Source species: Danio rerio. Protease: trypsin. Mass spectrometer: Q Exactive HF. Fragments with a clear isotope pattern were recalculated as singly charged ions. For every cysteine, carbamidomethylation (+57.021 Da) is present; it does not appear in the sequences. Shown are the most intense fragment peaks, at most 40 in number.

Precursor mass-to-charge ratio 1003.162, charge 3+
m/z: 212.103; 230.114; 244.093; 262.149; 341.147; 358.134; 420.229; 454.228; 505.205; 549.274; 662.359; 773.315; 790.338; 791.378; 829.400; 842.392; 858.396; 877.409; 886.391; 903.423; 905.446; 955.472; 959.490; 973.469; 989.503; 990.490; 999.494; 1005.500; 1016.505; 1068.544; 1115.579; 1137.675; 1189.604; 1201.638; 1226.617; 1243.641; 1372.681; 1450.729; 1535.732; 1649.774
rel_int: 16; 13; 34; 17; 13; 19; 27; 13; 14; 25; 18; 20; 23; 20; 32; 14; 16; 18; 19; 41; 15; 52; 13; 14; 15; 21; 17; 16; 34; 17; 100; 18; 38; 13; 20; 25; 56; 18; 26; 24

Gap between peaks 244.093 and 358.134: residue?
A residue mass of 114.043, that of asparagine (N), matches the observed gap of 114.041.

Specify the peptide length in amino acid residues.
Peptide length = 25 residues.

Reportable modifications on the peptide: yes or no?
No, nothing to report.

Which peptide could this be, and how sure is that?
DQNFDGIILITQNYEQLPNELECLK - 98%

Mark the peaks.
212.103 is PN internal | 230.114 is TQ internal | 244.093 is b2 | 341.147 is PNE internal | 358.134 is b3 | 420.229 is y3 | 454.228 is LPNE internal | 505.205 is b4 | 549.274 is y4 | 662.359 is y5 | 773.315 is b7-17 | 790.338 is b7 | 886.391 is b8-17 | 903.423 is b8 | 905.446 is y7 | 999.494 is b9-17 | 1016.505 is b9 | 1115.579 is y9 | 1226.617 is y10-17 | 1243.641 is y10 | 1372.681 is y11 | 1535.732 is y12 | 1649.774 is y13